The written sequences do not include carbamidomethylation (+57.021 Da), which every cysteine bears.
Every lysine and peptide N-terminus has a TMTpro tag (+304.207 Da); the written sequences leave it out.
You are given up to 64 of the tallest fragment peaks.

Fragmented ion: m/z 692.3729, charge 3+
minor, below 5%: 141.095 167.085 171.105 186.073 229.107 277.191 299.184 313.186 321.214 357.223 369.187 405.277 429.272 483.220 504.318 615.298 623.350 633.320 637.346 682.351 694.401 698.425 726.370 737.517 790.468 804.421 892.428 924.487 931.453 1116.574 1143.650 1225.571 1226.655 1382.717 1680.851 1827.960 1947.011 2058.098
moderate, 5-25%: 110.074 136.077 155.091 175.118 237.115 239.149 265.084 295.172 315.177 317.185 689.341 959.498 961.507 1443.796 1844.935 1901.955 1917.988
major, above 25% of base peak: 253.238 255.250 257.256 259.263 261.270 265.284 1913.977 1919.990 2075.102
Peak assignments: 136.077 -> Y immonium, 175.118 -> y1, 615.298 -> y5-NH3, 637.346 -> b5++, 689.341 -> y6, 737.517 -> b1, 931.453 -> y8, 1443.796 -> b7, 2075.102 -> precursor
Peptide candidates: {"KDYEEIGPSICR": 0.90}
Modified residues: only the fixed ones; Error: -2.2 ppm; Bonds covered: 6 of 11; Taxon: Cricetulus griseus

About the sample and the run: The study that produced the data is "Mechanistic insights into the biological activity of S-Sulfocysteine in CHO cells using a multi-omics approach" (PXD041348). The biological material was derived from Cricetulus griseus. The sample: run type: fraction series; strain: CHO-K1 GS; material: cells; extract: tryptic peptides, high pH reversed-phase fraction; fraction: fraction 2. The protein sample was treated with trypsin for digestion. The data come from timsTOF Pro.